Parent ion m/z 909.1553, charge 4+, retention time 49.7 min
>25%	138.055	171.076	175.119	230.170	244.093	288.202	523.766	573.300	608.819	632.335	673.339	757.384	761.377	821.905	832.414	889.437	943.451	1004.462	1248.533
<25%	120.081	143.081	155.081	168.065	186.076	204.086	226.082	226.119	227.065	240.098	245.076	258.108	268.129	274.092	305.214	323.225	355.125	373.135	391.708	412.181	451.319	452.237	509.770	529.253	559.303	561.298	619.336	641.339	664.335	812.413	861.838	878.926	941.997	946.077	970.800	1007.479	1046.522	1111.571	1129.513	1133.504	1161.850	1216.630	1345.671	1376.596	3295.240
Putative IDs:
1. [TMTpro]-TAM[Oxidation]STPHVAEPAENEQDEQDEN[Deamidated]GAEASADLR: high
Chemical formula: C140[13C]7H230N40[15N]2O63S
Theoretical neutral mass: 3632.5981 Da
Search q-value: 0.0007
Source protein: Moesin (MSN, P26038)
Protein positions: 465-495
Protein's organism: Homo sapiens
Observed mass: 3632.592 Da
Fragment ions: 175.12 y1+, 226.08 int. EN-H2O, 227.07 int. DE-H2O, 240.10 int. EQ-H2O, 244.09 int. EN, 245.08 int. DE, 258.11 int. EQ, 288.20 y2+, 305.21 tag ion, 355.13 int. ENE-H2O, 373.14 int. ENE, 412.18 int. PAEN, 523.77 b7++, 561.30 y5+, 573.30 b8++, 608.82 b9++, 632.34 y6+, 664.34 b10-H2O++, 673.34 b10++, 757.38 b12++, 761.38 y7+, 812.41 b5+, 821.91 b13++, 832.41 y8+, 878.93 b14++, 889.44 y9+, 943.45 b15++, 1004.46 y10+, 1007.48 b16++, 1046.52 b7+, 1129.51 b18++, 1133.50 y11+, 1216.63 b9+, 1248.53 y12+, 1345.67 b10+, 1376.60 y13+

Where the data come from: The sample was prepared from Homo sapiens. Protease: trypsin. Acquisition details: instrument Orbitrap Exploris 480, fragmentation HCD.